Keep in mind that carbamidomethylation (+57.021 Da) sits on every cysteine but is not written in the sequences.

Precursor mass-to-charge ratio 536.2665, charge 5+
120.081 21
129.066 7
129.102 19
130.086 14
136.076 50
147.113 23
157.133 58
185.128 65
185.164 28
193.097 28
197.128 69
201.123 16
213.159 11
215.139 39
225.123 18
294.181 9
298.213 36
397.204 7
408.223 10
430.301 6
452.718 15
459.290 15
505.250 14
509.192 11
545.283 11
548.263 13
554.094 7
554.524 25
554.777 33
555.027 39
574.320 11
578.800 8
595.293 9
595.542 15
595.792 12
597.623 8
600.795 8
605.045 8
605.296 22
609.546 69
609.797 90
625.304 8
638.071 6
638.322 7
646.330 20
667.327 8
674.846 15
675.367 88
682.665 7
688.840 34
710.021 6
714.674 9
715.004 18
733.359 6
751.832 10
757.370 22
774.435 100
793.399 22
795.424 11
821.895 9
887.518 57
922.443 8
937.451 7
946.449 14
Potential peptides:
1) ELGYAASLRRMPGSEHEFTHNFK (0.90)
Theoretical neutral mass: 2676.2867 Da
Precursor mass error: +3.5 ppm
Explained intensity: 22%
Backbone bonds with an ion: 8 of 22
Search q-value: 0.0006
Species: Trichoplusia ni
Residues the ladder does not order: E1-A6, S7-H16
Fragment assignments:
| m/z | ion |
|---|---|
| 147.11 | y1 |
| 294.18 | y2 |
| 408.22 | y3 |
| 545.28 | y4 |
| 646.33 | y5 |
| 793.40 | y6 |
| 397.20 | y6^2 |
| 922.44 | y7 |
| 605.30 | b6 |
| 757.37 | b20^3 |
| 129.10 | y1-H2O |
| 130.09 | y1-NH3 |
| 452.72 | y7-H2O^2 |
| 225.12 | b2-H2O |
| 215.14 | a2 |
| 120.08 | imm(F) |
| 136.08 | imm(Y) |

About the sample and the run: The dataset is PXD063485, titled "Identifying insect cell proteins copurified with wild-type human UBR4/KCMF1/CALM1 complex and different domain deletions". Sample origin: Trichoplusia ni. Recorded for this sample: strain: High Five cells; material: purified recombinant human UBR4/KCMF1/CALM1 complex with copurified insect proteins; extract: HisTrap affinity and size-exclusion purification. Protein digestion was performed with trypsin. Data were collected with HCD fragmentation on Orbitrap Exploris 480.